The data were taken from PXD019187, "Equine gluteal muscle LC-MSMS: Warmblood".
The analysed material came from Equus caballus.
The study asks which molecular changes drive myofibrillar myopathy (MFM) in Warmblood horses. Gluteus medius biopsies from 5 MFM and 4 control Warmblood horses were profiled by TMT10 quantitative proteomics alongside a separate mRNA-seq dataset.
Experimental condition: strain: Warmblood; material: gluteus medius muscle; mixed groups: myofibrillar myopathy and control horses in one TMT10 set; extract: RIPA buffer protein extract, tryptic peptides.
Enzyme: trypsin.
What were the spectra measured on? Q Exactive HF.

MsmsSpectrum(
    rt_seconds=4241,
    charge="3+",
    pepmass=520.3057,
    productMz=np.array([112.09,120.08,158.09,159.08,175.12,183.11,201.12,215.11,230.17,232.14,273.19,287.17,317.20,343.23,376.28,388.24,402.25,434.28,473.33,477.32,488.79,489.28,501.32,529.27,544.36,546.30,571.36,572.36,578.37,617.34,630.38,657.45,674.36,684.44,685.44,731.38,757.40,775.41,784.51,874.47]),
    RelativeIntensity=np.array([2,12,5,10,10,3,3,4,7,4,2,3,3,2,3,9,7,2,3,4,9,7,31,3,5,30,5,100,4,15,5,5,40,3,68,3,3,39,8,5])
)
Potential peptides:
#1 (tmt)-SALALVTGAGSGIGR (firm)
Modified residues: a TMT 6/10/11-plex tag on the N-terminus
Monoisotopic mass: 1557.9041 Da
Precursor error: -5.7 ppm
Share of listed intensity explained: 88%
Bond coverage: 13 of 14
Precursor neutral mass: 1557.895 Da
Marked peaks: Imm-R-NH3 at 112.09, y1-NH3 at 158.09, internal TG at 159.08, y1 at 175.12, internal VT-H2O at 183.11, internal VT at 201.12, y2-NH3 at 215.11, whole tag at 230.17, y2 at 232.14, b1 at 317.20, b2 at 388.24, y4 at 402.25, a3 at 473.33, y5 at 489.28, b3 at 501.32, y6-NH3 at 529.27, a4 at 544.36, y6 at 546.30, b4 at 572.36, y7 at 617.34, a5 at 657.45, y8 at 674.36, b5 at 685.44, y9-H2O at 757.40, y9 at 775.41, b6 at 784.51, y10 at 874.47